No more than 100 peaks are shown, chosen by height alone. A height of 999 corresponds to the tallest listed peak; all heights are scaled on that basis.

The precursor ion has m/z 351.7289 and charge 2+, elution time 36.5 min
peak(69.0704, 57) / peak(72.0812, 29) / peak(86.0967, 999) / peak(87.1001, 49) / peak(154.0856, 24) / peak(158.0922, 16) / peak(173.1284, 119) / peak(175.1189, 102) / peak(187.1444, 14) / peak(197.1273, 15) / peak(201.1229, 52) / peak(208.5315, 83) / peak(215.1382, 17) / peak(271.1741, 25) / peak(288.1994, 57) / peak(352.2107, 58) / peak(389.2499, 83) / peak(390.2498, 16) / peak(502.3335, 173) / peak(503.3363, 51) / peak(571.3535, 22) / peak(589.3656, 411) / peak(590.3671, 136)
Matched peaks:
* 86.0967 = immonium L/I
* 589.3656 = y6
* 502.3335 = y5
* 590.3671 = y6 isotope
* 173.1284 = a2
* 389.2499 = y4
* 201.1229 = b2
* 503.3363 = y5 isotope
* 87.1001 = immonium L/I isotope
* 571.3535 = y6-H2O
* 390.2498 = y4 isotope
Peptide: ISLGKGK
Probability correct: 90%
PTMs: none | Molecular formula: C31H59N9O9 | Precursor mass error: -0.5 ppm | Intensity explained: 81% | Backbone bonds with an ion: 3 of 6 | Protein match: histidine kinase (RAM_44390, A0A9R0P6X1) | Residues: 79-85 | Taxon: Amycolatopsis mediterranei | Observed mass: 701.443 Da

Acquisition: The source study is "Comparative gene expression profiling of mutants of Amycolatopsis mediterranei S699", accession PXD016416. The material is from Amycolatopsis mediterranei S699. Recorded for this sample: material: cells. The digest was prepared with trypsin. The instrument in this experiment was Q Exactive.